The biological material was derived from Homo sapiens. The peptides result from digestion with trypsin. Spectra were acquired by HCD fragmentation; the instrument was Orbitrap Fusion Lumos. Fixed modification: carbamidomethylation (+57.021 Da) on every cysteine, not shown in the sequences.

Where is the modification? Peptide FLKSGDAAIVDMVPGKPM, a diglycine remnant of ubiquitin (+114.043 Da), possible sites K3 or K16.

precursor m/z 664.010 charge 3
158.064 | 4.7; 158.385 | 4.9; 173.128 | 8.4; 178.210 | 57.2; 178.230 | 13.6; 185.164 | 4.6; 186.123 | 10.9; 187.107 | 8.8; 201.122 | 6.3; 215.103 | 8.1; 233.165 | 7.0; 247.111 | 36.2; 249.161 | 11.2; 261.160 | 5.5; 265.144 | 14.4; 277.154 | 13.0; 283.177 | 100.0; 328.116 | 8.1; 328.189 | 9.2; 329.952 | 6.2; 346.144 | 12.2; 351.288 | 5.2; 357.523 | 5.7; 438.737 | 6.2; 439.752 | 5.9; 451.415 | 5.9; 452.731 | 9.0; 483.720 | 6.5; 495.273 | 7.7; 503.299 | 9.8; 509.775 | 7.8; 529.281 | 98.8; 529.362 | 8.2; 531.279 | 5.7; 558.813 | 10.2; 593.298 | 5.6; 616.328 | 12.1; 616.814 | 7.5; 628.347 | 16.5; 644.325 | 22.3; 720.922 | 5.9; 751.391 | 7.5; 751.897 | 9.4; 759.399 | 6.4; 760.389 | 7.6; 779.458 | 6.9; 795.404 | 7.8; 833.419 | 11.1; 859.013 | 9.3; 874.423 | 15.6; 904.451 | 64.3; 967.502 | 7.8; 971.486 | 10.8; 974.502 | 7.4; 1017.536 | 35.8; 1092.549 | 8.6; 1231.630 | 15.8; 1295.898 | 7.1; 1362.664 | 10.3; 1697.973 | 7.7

The evidence from y5 at 529.281, b8 at 904.451 and b9 at 1017.536 fits K3 and not K16. The site is K3, that is, FLK(gg)SGDAAIVDMVPGKPM.

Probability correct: 99%
Explained peaks:
ion	m/z
int GK	186.12
int VD-CO	187.11
int VD	215.10
a2	233.17
y2	247.11
b2	261.16
y5++	265.14
int PGK	283.18
int IVD	328.19
int VDM	346.14
b8++	452.73
b3	503.30
y5	529.28
b10++	558.81
b11++	616.33
y6	628.35
y7	759.40
b7	833.42
y8	874.42
b8	904.45
b9	1017.54
b11	1231.63
b12	1362.66